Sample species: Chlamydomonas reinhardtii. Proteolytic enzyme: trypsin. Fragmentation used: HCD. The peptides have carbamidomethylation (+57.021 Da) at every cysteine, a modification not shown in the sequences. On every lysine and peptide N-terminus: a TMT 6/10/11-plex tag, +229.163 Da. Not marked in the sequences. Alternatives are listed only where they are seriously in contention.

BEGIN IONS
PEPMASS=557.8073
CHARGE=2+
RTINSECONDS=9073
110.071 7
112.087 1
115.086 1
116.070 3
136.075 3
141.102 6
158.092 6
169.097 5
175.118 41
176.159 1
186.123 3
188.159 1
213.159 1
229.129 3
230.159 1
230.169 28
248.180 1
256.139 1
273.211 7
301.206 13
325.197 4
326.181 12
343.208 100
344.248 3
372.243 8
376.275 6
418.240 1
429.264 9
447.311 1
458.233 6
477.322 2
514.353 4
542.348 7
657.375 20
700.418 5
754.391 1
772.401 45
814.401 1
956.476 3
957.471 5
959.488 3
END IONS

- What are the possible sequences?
  AAGLDDPAR
ID confidence: 99%

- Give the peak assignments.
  {"R-NH3 immonium": 112.087, "PA-CO internal": 141.102, "y1-NH3": 158.092, "PA internal": 169.097, "y1": 175.118, "y2-NH3": 229.129, "intact tag": 230.169, "a1": 273.211, "b1": 301.206, "y3-H2O": 325.197, "y3-NH3": 326.181, "y3": 343.208, "a2": 344.248, "b2": 372.243, "b3": 429.264, "y4": 458.233, "a4": 514.353, "b4": 542.348, "b5": 657.375, "b6-H2O": 754.391, "b6": 772.401, "y8": 814.401}

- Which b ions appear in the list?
  b1, b2, b3, b4, b5 and b6.